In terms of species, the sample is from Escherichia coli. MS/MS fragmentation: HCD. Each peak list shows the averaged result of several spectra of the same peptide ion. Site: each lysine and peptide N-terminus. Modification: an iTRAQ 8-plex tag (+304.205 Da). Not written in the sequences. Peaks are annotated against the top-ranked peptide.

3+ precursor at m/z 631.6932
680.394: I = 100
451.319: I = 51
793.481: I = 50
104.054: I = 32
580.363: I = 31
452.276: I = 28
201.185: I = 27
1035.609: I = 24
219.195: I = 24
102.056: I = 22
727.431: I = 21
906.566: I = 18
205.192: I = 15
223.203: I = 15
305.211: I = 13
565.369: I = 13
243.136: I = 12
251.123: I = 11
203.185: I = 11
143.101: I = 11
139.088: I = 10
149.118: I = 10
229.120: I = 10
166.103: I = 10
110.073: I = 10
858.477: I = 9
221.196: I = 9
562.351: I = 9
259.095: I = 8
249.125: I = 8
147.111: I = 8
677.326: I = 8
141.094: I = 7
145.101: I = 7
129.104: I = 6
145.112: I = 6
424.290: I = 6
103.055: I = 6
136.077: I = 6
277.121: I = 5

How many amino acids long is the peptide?
Number of residues: 10.

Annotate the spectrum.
{"y1+": 451.319, "y2+": 580.363, "y3+": 727.431, "y4+": 858.477, "b2+": 565.369, "b3+": 680.394, "b4+": 793.481, "b5+": 906.566, "b6+": 1035.609, "y2-H2O+": 562.351, "a1+": 424.290, "internal ID": 229.120, "internal LE": 243.136, "internal FE-CO": 249.125, "internal FE": 277.121, "immonium E": 102.056, "immonium M": 104.054, "intact tag": 305.211}

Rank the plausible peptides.
FIDILEMFEK (confidence 99%)

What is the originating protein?
Succinate--CoA ligase [ADP-forming] subunit alpha (sucD, P0AGE9), residues 188 to 197.

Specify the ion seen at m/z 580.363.
m/z 580.363 is labelled y2+, which refers to the last 2 residues (EK), charge 1+.

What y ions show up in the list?
y1, y2, y3 and y4.

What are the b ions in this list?
b2, b3, b4, b5 and b6.